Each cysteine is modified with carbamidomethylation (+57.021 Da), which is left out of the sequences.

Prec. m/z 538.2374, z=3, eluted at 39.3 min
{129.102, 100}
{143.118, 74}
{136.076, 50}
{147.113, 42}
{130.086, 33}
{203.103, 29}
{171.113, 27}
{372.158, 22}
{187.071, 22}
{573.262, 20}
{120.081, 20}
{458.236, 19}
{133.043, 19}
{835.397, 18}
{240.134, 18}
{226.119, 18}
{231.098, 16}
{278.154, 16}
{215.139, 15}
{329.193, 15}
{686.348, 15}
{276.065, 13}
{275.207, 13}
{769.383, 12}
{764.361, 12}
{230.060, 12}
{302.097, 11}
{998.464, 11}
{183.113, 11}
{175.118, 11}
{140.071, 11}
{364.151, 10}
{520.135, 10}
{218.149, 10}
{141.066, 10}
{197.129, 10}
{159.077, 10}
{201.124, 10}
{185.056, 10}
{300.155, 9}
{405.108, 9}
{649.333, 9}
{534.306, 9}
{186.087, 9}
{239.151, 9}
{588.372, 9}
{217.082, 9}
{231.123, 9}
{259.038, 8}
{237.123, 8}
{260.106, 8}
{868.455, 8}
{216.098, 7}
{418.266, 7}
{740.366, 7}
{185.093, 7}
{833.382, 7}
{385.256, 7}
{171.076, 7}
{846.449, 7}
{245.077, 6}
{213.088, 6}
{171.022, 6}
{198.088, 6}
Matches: {"CDEDPQKTDFVMK": 0.99}
Mods: only the fixed ones
Calculated mass: 1611.6909 Da
Precursor error: -0.3 ppm
Intensity explained: 28%
Cleavages seen: 7 of 12
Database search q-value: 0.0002
Protein match: Lipoprotein (TDE_0325, Q73QW8)
Position in protein: 91-103
Organism: Treponema denticola
Order not shown by the fragments: C1-D2, P5-Q6, T8-V11
Peak annotations: 147.113 y1+; 278.154 y2+; 740.366 y6+; 868.455 y7+; 276.065 b2+; 405.108 b3+; 520.135 b4+; 129.102 y1-H2O+; 130.086 y1-NH3+; 133.043 a1+; 120.081 F immonium
Another precursor seems to contribute: LGEVNTYADDMQKK [z=3] - 171.113 b2+; 275.207 y2+; 300.155 b3+; 534.306 y4+; 649.333 y5+; 764.361 y6+; 835.397 y7+; 998.464 y8+

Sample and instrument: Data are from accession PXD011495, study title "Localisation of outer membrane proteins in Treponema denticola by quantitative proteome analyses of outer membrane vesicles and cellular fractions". This one is from Treponema denticola ATCC 35405. Label-free proteomics of Treponema denticola outer membrane vesicles and cellular fractions to localise outer membrane proteins and lipoproteins. Whole cell samples are compared with other fractions across replicates. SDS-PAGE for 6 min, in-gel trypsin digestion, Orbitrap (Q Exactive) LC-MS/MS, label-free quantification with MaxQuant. The sample: strain: ATCC 35405. The protease used was trypsin. Tandem mass spectra were obtained on Q Exactive.